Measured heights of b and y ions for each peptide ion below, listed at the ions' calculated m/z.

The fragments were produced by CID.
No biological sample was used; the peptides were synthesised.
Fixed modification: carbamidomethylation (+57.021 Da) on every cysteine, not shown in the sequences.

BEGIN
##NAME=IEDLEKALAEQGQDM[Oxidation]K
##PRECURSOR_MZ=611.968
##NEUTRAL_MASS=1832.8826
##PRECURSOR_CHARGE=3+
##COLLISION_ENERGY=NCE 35
243.134 11 "b2"
294.148 2 "y2"
358.161 3 "b3"
361.661 3 "y6++"
409.175 3 "y3"
426.182 3 "y7++"
456.755 5 "b8++"
461.700 6 "y8++"
471.245 2 "b4"
492.274 3 "b9++"
518.242 1 "y9++"
537.234 10 "y4"
553.761 2 "y10++"
556.795 32 "b10++"
594.255 25 "y5"
600.288 43 "b5"
620.825 1 "b11++"
649.335 2 "b12++"
682.330 10 "y12++"
713.365 3 "b13++"
722.314 8 "y6"
738.872 8 "y13++"
770.878 2 "b14++"
796.385 100 "y14++"
799.420 5 "b7"
844.396 3 "b15++"
851.356 6 "y7"
860.907 19 "y15++"
912.504 8 "b8"
922.393 9 "y8"
983.541 6 "b9"
1112.583 2 "b10"
END

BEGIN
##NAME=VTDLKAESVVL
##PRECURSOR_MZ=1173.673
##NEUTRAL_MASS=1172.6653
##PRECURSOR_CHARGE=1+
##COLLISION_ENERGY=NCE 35
429.234 2 "b4"
557.329 5 "b5"
628.366 12 "b6"
745.445 3 "y7"
757.409 18 "b7"
844.441 9 "b8"
858.529 13 "y8"
943.509 100 "b9"
973.556 2 "y9"
1042.578 93 "b10"
END

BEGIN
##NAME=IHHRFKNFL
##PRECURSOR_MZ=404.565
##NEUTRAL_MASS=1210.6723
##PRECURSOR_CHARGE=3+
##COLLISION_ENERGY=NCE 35
132.102 3 "y1"
251.150 36 "b2"
272.659 2 "b4++"
279.170 2 "y2"
388.209 3 "b3"
393.213 26 "y3"
410.240 1 "b6++"
412.742 4 "y6++"
467.262 3 "b7++"
481.272 100 "y7++"
540.796 20 "b8++"
549.801 53 "y8++"
668.377 2 "y5"
END

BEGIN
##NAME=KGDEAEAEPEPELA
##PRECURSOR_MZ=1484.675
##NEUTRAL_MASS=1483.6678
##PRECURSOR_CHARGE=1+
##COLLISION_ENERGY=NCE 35
429.234 3 "y4"
501.230 2 "b5"
630.273 13 "b6"
655.330 21 "y6"
701.310 12 "b7"
784.372 4 "y7"
830.353 100 "b8"
855.409 2 "y8"
927.405 6 "b9"
984.452 2 "y9"
1055.489 3 "y10"
1056.448 81 "b10"
1153.501 1 "b11"
1184.532 4 "y11"
1282.543 26 "b12"
1356.580 6 "y13"
1395.627 56 "b13"
END

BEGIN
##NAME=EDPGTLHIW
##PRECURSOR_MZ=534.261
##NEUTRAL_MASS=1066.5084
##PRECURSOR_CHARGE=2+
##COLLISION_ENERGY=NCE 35
205.097 6 "y1"
245.077 4 "b2"
318.181 2 "y2"
412.227 100 "y7++"
432.217 1 "b8++"
455.240 6 "y3"
469.740 1 "y8++"
568.324 14 "y4"
669.372 3 "y5"
726.393 2 "y6"
823.446 15 "y7"
863.426 4 "b8"
END

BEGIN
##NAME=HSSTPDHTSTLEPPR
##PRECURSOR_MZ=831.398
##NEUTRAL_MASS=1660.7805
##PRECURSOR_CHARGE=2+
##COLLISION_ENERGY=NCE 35
312.130 5 "b3"
369.224 80 "y3"
413.178 10 "b4"
432.186 10 "b8++"
498.267 10 "y4"
510.231 2 "b5"
519.272 8 "y9++"
611.351 8 "y5"
625.258 55 "b6"
675.836 5 "y12++"
712.399 8 "y6"
719.352 15 "y13++"
744.342 2 "b14++"
762.317 43 "b7"
799.431 25 "y7"
863.364 8 "b8"
900.479 25 "y8"
950.396 2 "b9"
1037.537 90 "y9"
1051.444 5 "b10"
1152.564 8 "y10"
1164.528 10 "b11"
1249.617 92 "y11"
1293.571 100 "b12"
1350.665 15 "y12"
1437.697 30 "y13"
1524.729 5 "y14"
END

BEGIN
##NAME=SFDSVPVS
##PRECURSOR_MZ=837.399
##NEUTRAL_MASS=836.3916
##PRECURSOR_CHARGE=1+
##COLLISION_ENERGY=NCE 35
302.171 54 "y3"
350.135 15 "b3"
401.239 10 "y4"
437.167 5 "b4"
536.235 100 "b5"
633.288 3 "b6"
732.356 22 "b7"
END